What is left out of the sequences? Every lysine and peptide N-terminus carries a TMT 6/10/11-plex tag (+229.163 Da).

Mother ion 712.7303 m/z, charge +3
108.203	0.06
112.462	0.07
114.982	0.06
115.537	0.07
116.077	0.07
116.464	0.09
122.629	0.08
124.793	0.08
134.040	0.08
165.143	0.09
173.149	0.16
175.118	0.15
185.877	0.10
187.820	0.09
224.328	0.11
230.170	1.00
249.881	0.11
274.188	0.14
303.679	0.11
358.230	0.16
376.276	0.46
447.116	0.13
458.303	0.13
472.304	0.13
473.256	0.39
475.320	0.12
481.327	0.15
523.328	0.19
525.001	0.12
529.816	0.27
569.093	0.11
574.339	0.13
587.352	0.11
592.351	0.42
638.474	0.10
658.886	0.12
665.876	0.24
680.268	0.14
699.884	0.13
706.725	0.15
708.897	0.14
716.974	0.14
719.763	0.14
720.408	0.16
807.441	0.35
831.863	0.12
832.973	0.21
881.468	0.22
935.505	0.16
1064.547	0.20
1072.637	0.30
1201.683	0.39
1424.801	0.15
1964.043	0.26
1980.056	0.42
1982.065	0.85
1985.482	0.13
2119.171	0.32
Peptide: QDKIEEQSQSEK
Assignment confidence: 0.99
Lower-ranked matches: none found
Mods: only the fixed ones; Molecular formula: C82[13C]12H157N20[15N]3O32; Error: +0.6 ppm; Matched intensity: 43%; Precursor neutral mass: 2135.169 Da
Peaks accounted for: 230.17 tag ion; 376.28 y1; 592.35 y3; 473.26 b2; 1201.68 b6; 807.44 y5; 1072.64 b5; 881.47 y11-NH3++; 1064.55 y7; 935.51 y6; 358.23 b1; 720.41 y4; 706.73 precursor-H2O+++; 708.90 b8++; 699.88 b8-H2O++; 574.34 y3-H2O; 472.30 b4++

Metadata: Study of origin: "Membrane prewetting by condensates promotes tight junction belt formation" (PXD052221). The sample derives from Canis lupus familiaris. Enzyme: trypsin. Mass spectrometer: Orbitrap Fusion Lumos.